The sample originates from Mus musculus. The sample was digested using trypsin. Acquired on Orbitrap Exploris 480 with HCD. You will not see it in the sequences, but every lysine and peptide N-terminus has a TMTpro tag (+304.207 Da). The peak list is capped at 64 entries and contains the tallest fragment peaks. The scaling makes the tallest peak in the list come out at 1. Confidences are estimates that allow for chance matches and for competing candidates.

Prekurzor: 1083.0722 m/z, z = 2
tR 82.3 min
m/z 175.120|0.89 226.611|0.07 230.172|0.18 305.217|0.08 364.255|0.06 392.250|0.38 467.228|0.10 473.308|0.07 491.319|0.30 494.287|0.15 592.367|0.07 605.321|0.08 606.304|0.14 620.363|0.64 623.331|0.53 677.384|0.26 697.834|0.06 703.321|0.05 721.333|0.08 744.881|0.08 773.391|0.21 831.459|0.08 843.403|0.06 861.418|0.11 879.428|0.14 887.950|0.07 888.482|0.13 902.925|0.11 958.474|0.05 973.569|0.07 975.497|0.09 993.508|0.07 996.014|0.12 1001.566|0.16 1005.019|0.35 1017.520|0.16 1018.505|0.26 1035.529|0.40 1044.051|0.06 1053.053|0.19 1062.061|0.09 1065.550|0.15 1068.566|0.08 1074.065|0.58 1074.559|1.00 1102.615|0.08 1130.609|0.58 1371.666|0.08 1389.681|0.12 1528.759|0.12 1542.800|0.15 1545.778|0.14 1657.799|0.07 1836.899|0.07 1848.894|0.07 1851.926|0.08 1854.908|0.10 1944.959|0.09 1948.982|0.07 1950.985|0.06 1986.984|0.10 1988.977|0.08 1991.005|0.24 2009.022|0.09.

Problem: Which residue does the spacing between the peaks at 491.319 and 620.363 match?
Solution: The observed gap, 129.044, agrees with the residue mass of glutamate (E), 129.043.

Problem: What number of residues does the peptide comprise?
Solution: 17 amino acid residues.

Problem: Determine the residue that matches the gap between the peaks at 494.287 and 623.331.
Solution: A gap of 129.044 fits glutamate (E), residue mass 129.043.

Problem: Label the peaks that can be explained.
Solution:
175.120 y1+
494.287 y3+
623.331 y4+
1035.529 y8+
744.881 y13++
1545.778 y14+
773.391 y14++
392.250 b1+
491.319 b2+
620.363 b3+
677.384 b4+
831.459 b6+
888.482 b7+
1001.566 b8+
1130.609 b9+
1542.800 b13+
1991.005 b16+
996.014 b16++
605.321 y4-H2O+
606.304 y4-NH3+
721.333 y5-NH3+
1017.520 y8-H2O+
1018.505 y8-NH3+
1528.759 y14-NH3+
1657.799 y15-NH3+
473.308 b2-H2O+
364.255 a1+
592.367 a3+
973.569 a8+
1102.615 a9+
1074.065 p-H2O++
1074.559 p-NH3++
305.217 cleaved tag

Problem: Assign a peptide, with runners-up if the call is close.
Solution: {"SVEGPGGLEPSLDEYRR": "firm, 99%"}

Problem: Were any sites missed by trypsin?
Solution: It contains 1, located after R16.